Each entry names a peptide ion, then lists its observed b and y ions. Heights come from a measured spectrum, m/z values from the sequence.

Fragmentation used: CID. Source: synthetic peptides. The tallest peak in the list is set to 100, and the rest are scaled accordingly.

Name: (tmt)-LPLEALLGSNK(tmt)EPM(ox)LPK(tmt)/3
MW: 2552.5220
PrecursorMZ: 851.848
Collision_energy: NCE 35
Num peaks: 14
343.254 4 b1
473.328 5 y2
682.434 2 b4
753.471 1 b5
787.952 2 y10²⁺
798.000 4 b11²⁺
830.501 100 y5
862.522 6 b12²⁺
866.555 1 b6
936.555 1 y13²⁺
979.639 1 b7
984.566 1 b14²⁺
1041.108 2 b15²⁺
1106.145 10 y16²⁺

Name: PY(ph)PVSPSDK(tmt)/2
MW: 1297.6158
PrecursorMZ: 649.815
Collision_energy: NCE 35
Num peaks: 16
338.197 1 y4²⁺
341.090 63 b2
376.276 26 y1
381.713 2 y5²⁺
438.142 2 b3
479.774 12 y7²⁺
491.303 2 y2
537.211 30 b4
578.335 6 y3
601.289 100 y8²⁺
624.243 26 b5
675.387 64 y4
762.419 45 y5
861.488 3 y6
923.355 10 b8
958.541 91 y7

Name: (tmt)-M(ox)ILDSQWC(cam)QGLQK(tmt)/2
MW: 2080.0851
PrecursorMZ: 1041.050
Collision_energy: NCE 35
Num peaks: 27
376.276 32 y1
377.206 9 b1
490.290 4 b2
504.334 14 y2
574.808 1 y7²⁺
603.374 10 b3
617.418 6 y3
674.440 26 y4
718.401 49 b4
796.409 1 y11²⁺
802.498 13 y5
805.433 4 b5
852.951 4 y12²⁺
933.491 14 b6
962.529 33 y6
1119.571 12 b7
1148.608 20 y7
1276.667 7 y8
1279.601 9 b8
1363.699 100 y9
1407.660 12 b9
1464.681 3 b10
1478.726 16 y10
1577.765 10 b11
1591.810 14 y11
1704.894 7 y12
1705.824 13 b12

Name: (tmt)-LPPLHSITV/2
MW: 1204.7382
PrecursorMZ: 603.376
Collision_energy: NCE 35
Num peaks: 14
219.134 3 y2
343.254 12 b1
394.255 43 b5²⁺
419.250 1 y4
437.771 100 b6²⁺
494.313 43 b7²⁺
537.360 1 b3
544.837 70 b8²⁺
556.309 6 y5
650.444 29 b4
787.503 14 b5
863.499 13 y8
874.535 3 b6
987.619 1 b7

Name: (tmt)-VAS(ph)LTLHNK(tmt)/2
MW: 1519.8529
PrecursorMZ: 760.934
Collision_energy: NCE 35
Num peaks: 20
329.239 25 b1
370.734 2 y4²⁺
376.276 98 y1
400.276 32 b2
490.319 35 y2
561.299 11 y7²⁺
567.274 2 b3
573.299 25 b8²⁺
596.818 10 y8²⁺
627.378 88 y3
680.358 100 b4
740.462 52 y4
781.406 3 b5
841.509 34 y5
894.490 18 b6
954.593 69 y6
1031.549 19 b7
1121.592 16 y7
1145.592 46 b8
1192.629 11 y8

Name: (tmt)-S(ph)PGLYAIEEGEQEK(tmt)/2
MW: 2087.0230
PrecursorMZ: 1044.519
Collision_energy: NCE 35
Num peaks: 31
376.276 23 y1
397.169 37 b1
505.318 8 y2
539.267 1 y7²⁺
551.243 6 b3
631.327 2 y9²⁺
633.377 17 y3
664.327 24 b4
712.859 2 y10²⁺
762.419 7 y4
769.401 3 y11²⁺
797.912 2 y12²⁺
819.441 48 y5
827.390 31 b5
846.438 16 y13²⁺
898.427 30 b6
948.484 32 y6
1011.511 51 b7
1077.526 43 y7
1140.554 18 b8
1190.610 33 y8
1261.647 49 y9
1269.597 19 b9
1326.618 2 b10
1424.711 48 y10
1455.661 6 b11
1537.795 8 y11
1583.719 2 b12
1594.816 4 y12
1691.869 100 y13
1712.762 6 b13

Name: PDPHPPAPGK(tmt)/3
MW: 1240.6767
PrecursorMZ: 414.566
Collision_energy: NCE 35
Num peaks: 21
213.087 17 b2
265.679 65 y3²⁺
272.629 2 b5²⁺
301.197 2 y4²⁺
321.156 2 b6²⁺
349.724 5 y5²⁺
356.674 23 b7²⁺
376.276 7 y1
398.250 92 y6²⁺
405.201 6 b8²⁺
433.297 19 y2
447.199 30 b4
466.779 4 y7²⁺
515.306 100 y8²⁺
530.350 28 y3
544.251 4 b5
572.819 11 y9²⁺
601.387 3 y4
698.440 3 y5
712.341 15 b7
795.493 7 y6

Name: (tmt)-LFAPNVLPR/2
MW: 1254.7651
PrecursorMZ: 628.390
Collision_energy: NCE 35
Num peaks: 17
272.172 9 y2
343.254 25 b1
348.214 1 y6²⁺
385.256 6 y3
457.266 2 y8²⁺
484.324 23 y4
490.323 39 b2
561.360 100 b3
598.367 16 y5
658.413 2 b4
695.420 82 y6
766.457 19 y7
772.456 20 b5
871.524 25 b6
913.525 47 y8
984.608 32 b7
1081.661 4 b8